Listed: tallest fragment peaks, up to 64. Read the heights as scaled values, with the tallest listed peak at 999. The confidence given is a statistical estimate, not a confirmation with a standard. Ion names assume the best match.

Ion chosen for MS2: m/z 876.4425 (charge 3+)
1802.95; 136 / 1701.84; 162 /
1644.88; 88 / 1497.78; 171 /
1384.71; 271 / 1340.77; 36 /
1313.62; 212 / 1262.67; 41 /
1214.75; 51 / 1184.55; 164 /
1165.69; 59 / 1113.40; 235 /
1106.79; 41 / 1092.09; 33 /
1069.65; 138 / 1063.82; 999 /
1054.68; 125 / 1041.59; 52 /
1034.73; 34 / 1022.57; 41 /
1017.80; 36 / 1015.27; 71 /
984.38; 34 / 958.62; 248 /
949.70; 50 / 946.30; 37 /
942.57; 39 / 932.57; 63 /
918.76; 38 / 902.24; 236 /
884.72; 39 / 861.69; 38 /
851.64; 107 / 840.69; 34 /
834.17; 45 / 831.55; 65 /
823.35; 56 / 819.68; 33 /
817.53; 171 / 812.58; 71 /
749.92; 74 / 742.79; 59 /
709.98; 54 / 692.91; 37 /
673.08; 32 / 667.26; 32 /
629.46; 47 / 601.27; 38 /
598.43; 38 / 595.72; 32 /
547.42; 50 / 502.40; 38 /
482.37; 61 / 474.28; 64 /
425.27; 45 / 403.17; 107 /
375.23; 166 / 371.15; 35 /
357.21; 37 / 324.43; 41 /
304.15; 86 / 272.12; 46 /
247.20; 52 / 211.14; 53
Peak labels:
247.20,b2
304.15,b3
375.23,a4
403.17,b4
474.28,a5
502.40,b5
547.42,y5
629.46,y6-NH3
692.91,y13^2+
817.53,y8
851.64,y16^2+
902.24,y17^2+
932.57,y9
949.70,y18-H2O^2+
958.62,y18^2+
1015.27,y19^2+
1054.68,y20-H2O^2+
1063.82,y20^2+
1069.65,y10
1113.40,y21^2+
1184.55,y11
1313.62,y12
1384.71,y13
1497.78,y14
1644.88,y15
1701.84,y16
1802.95,y17
Likeliest peptide: MDGVVPIITGFLAEDHDGNVTTLGR 99%
Mods: none | Formula: C114H183N31O38S | Calculated monoisotopic mass: 2626.3061 Da | Mass error: -0.2 ppm | Share of listed intensity explained: 72% | Cleavages seen: 17 of 24 | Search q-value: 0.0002

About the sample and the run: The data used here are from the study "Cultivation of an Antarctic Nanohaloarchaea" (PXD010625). Sample conditions: run type: fraction series; organism: Candidatus Nanohaloarchaeum antarcticus with Halorubrum lacusprofundi (enrichment co-culture); material: cells (whole cell protein extract); extract: SDS-PAGE gel slice, in-gel trypsin digest; fraction: gel slice 52-95 kDa. enzyme=trypsin. The experiment used Orbitrap Fusion Lumos as its mass spectrometer. Fragment m/z values are accurate only to about 0.5.